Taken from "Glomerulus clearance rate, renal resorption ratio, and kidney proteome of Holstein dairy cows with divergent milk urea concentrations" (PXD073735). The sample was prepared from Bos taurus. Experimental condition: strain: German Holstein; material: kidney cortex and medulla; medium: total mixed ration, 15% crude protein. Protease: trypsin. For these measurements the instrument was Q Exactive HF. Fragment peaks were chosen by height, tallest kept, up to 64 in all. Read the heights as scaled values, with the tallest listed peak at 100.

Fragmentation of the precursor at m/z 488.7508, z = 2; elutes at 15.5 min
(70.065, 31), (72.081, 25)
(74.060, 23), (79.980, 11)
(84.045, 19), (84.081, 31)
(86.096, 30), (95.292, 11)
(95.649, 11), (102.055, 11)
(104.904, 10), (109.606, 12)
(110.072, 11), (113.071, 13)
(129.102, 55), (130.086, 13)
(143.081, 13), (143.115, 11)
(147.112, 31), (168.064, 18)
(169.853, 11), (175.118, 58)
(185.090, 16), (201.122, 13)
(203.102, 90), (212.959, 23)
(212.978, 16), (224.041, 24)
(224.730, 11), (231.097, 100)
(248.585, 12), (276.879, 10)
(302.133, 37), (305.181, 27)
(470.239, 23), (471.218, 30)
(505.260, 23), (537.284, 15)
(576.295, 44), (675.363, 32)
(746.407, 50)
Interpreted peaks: y1+ +K 147.112, y3+ +AS 305.181, y5+ +AE 505.260, y6+ +A 576.295, y7+ +V 675.363, y8+ +A 746.407, b2+ +TE 231.097, b3+ +A 302.133, y1-H2O+ 129.102, y1-NH3+ 130.086, a1+ 74.060, a2+ 203.102, int. AA 143.081, imm(V) 72.081, imm(E-H2O) 84.045, imm(K-NH3) 84.081, imm(E) 102.055
Peptide candidates:
1. TEAVAAEASK (99%)
Mods: none; Formula: C40H69N11O17; Calculated mass: 975.4873 Da; Precursor mass error: -0.2 ppm; Explained intensity: 59%; Bond coverage: 6 of 9; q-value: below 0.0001; Protein: Serine/threonine-protein kinase MRCK alpha (CDC42BPA, F1MH45); Residues: 635-644; Measured neutral mass: 975.487 Da; Residues the ladder does not order: T1-E2, A6-E7, A8-S9